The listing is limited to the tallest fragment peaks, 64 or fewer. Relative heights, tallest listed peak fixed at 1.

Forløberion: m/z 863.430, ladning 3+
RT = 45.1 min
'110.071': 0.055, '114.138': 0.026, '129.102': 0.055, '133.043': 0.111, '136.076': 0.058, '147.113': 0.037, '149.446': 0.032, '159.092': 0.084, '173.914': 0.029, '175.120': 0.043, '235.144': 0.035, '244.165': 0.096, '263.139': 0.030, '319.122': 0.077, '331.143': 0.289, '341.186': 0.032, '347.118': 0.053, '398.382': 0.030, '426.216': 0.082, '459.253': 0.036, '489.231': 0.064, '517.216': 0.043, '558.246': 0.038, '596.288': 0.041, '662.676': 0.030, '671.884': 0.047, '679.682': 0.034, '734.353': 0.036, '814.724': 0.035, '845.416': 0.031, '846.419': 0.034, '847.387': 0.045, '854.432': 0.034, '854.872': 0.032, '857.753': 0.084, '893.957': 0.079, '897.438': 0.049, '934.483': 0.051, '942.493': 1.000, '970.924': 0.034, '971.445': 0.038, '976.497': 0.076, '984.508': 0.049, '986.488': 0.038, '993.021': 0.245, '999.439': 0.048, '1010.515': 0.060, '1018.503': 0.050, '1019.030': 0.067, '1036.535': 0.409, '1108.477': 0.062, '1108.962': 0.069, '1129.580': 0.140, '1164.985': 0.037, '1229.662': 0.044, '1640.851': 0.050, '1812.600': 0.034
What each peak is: y18 2+ = 942.493, y20 2+ = 1036.535, b3 = 331.143, y19 2+ = 993.021, y21 2+ = 1129.580, imm. C(cam) = 133.043, y2 = 244.165, prec-NH3 3+ = 857.753, imm. W = 159.092, y17 2+ = 893.957, internal-C[Carbamidomethyl]W-CO = 319.122, y9 = 976.497, a4 = 489.231, y1-H2O = 129.102, internal-C[Carbamidomethyl]W = 347.118, y19-NH3 2+ = 984.508, y12 2+ = 671.884, y11 = 1229.662, b4 = 517.216, y1 = 147.113, y4 = 459.253, b16-H2O 2+ = 846.419, y3-NH3 = 341.186
First choice: LGC[Carbamidomethyl]WSTPGGC[Carbamidomethyl]GILPRPPPPETNPK
Confidence: 0.90
Molecular formula: C114H178N32O33S2 | Stretches of unproven order: L1-C3, G8-I12, P14-R15, P16-E20, T21-N22

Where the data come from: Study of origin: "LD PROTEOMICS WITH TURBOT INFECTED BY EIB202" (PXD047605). The analysed material came from Scophthalmus maximus. Recorded for this sample: material: liver lipid droplets; time: 48 hours post-injection; treatment: PBS injection (control). The digest was prepared with trypsin. Tandem mass spectra were obtained on Q Exactive HF by means of HCD fragmentation.